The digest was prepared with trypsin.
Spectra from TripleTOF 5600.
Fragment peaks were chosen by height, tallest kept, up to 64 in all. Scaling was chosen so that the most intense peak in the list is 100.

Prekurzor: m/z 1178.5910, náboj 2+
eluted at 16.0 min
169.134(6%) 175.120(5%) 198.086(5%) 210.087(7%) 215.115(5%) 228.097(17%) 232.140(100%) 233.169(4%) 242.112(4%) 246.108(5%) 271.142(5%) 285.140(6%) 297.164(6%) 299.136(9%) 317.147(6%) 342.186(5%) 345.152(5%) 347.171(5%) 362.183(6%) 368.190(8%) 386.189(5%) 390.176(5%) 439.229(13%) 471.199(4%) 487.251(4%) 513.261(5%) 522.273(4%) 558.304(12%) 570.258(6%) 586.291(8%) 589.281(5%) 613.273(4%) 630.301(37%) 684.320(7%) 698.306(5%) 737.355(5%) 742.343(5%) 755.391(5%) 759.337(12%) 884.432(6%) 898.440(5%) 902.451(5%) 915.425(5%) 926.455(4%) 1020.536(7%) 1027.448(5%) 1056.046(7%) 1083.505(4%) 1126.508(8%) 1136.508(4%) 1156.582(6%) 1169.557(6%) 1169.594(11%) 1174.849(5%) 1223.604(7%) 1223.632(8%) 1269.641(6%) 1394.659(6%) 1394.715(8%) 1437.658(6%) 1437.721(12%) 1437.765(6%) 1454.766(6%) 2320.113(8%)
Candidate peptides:
  GSTAPVGGGAFPTIVEREPWDGR [90%]
Molecular formula: C104H158N30O33
Calculated mass: 2355.1608 Da
Share of listed intensity explained: 58%
Cleavages seen: 10 of 22
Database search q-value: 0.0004
Neutral mass: 2355.167 Da
Ion assignments: 175.12 y1; 215.12 y2-NH3; 228.10 b3-H2O; 232.14 y2; 246.11 b3; 271.14 internal-VGGG; 299.14 b4-H2O; 317.15 b4; 347.17 y3; 439.23 internal-PVGGGA; 513.26 b6; 613.27 y5-NH3; 630.30 y5; 684.32 b9; 737.36 b10-H2O; 759.34 y6; 884.43 b11-H2O; 902.45 b11; 1020.54 y19++; 1027.45 y8-NH3; 1056.05 y20++; 1126.51 y9-NH3; 1169.59 parent-H2O++; 1437.72 y12-NH3; 1454.77 y12